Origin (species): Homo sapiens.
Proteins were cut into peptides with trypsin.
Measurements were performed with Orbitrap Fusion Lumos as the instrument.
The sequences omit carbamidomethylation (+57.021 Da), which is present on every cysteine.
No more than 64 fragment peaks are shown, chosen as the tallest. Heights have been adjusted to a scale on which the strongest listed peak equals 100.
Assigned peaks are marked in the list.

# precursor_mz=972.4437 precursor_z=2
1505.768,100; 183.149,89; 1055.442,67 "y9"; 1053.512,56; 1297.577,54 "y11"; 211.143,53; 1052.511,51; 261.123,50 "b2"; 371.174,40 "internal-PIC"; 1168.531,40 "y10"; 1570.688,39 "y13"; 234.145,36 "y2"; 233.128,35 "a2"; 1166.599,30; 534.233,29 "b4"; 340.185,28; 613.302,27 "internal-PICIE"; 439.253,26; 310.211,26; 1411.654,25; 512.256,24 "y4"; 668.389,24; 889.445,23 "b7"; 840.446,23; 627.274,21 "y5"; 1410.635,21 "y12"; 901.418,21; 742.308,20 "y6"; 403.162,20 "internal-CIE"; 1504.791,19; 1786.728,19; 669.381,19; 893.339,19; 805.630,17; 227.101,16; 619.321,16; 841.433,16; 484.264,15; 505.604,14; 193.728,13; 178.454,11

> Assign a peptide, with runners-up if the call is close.
YPICIELGQQDDFMSK, very strong

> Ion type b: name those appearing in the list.
b2, b4 and b7.

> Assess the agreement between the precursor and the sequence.
Theoretical m/z 972.4475; mass error -3.9 ppm.

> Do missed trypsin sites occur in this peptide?
Zero.

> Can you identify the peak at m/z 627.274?
m/z 627.274 = y5; the last 5 residues (DFMSK), charge 1+.